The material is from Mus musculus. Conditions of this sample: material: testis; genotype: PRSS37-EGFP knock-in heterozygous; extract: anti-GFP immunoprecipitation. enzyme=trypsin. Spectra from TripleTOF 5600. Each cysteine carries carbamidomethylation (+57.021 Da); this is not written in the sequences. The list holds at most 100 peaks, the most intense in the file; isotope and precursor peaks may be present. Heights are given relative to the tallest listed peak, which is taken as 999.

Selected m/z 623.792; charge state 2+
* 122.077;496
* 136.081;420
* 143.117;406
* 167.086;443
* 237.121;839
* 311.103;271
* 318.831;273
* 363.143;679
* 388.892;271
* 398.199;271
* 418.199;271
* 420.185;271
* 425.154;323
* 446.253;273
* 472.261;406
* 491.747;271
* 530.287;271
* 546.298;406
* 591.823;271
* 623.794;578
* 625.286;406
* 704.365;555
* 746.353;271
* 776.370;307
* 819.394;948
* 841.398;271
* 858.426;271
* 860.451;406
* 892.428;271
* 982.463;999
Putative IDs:
#1 TYYDSAKQDR | very strong
Calculated monoisotopic mass: 1245.5626 Da
Matched intensity: 32%
Cleavages seen: 5 of 9
Source protein: Uveal autoantigen with coiled-coil domains and ankyrin repeats (Uaca, Q8CGB3)
Organism: Mus musculus
Measured neutral mass: 1245.569 Da
Matched peaks: a2 at 237.121 | y3 at 418.199 | y4 at 546.298 | y6 at 704.365 | y7 at 819.394 | y8 at 982.463